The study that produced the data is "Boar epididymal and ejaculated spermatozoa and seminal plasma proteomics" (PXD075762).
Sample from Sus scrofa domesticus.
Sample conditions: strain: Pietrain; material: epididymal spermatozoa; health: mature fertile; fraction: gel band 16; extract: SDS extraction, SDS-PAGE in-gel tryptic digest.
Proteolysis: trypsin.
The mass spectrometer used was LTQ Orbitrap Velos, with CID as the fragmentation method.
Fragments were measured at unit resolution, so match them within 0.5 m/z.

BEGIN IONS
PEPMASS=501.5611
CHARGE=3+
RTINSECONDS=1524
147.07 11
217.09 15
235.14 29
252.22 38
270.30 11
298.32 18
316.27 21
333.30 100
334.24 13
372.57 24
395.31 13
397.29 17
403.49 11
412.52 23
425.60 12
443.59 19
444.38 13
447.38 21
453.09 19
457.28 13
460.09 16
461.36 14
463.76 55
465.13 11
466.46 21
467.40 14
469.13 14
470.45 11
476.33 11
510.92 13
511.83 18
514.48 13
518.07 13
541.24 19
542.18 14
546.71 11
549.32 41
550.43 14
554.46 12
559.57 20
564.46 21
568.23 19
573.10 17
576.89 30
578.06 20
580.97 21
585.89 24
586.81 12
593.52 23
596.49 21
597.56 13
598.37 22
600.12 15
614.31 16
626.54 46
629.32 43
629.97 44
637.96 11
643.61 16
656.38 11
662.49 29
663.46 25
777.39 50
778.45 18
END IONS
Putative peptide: NHC(cam)EGKDLSEWK (confident, 99%)
Elemental formula: C63H95N19O22S
Calculated mass: 1501.6620 Da
Explained intensity: 36%
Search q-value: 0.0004
Precursor neutral mass: 1501.661 Da
Annotation:
b2-NH3: 235.14
b2: 252.22
y2: 333.30
y11^3+: 463.76
b4: 541.24
y4: 549.32
y4 isotope: 550.43
b10^2+: 585.89
b5: 598.37
y10^2+: 626.54
y5: 662.49
y6: 777.39
y6 isotope: 778.45